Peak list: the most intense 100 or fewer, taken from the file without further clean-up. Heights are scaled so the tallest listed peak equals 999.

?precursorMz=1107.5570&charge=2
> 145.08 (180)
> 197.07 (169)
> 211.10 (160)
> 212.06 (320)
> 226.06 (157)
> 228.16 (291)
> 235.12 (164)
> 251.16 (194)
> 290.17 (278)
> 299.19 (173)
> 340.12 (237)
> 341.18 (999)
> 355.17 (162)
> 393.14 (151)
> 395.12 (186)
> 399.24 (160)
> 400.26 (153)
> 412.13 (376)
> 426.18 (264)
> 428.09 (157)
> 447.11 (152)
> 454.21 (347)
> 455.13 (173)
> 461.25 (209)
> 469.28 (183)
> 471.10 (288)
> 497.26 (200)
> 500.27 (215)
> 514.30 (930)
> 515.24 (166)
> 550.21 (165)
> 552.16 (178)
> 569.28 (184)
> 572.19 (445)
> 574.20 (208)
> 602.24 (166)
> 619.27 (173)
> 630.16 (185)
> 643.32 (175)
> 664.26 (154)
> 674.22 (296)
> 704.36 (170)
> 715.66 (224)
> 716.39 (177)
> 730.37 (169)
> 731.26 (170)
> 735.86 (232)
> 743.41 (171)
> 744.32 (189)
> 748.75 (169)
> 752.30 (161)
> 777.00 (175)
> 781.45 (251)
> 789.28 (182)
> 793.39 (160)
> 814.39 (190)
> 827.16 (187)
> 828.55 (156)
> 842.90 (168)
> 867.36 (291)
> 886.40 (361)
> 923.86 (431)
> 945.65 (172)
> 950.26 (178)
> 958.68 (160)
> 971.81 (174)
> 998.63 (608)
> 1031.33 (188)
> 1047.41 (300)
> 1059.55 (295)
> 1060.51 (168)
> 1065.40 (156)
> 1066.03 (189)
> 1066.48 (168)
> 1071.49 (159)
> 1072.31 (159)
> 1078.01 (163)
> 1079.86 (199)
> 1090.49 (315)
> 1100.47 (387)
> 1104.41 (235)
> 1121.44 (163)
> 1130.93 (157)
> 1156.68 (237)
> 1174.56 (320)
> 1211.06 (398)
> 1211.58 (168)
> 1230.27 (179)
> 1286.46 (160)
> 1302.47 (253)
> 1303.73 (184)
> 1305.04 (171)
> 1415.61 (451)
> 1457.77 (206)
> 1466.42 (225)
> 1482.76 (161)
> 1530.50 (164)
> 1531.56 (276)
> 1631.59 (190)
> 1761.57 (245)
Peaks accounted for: 514.30: y4, 814.39: y6, 1059.55: y9, 1302.47: y11, 1415.61: y12, 1631.59: y14, 341.18: b3, 454.21: b4, 497.26: y4-NH3, 867.36: y7-H2O, 781.45: b7-H2O, 426.18: a4, 515.24: y4+i, 1060.51: y9+i
What it could be:
* IVQIETDLENSSAWNPIER [99%]
PTMs: none; Precursor mass error: +1.4 ppm; Share of listed intensity explained: 22%; From protein: DUF1822 family protein (Tery_0525, Q118U7); Observed mass: 2213.099 Da

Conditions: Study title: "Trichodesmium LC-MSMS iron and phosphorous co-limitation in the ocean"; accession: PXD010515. The material is from Trichodesmium erythraeum IMS101. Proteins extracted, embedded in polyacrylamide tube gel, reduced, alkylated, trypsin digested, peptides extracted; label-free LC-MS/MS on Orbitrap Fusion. Conditions of this sample: strain: IMS101. Peptides were generated by digestion with trypsin. Spectrometer: Orbitrap Fusion. MS2 resolution: low (0.5 m/z tolerance).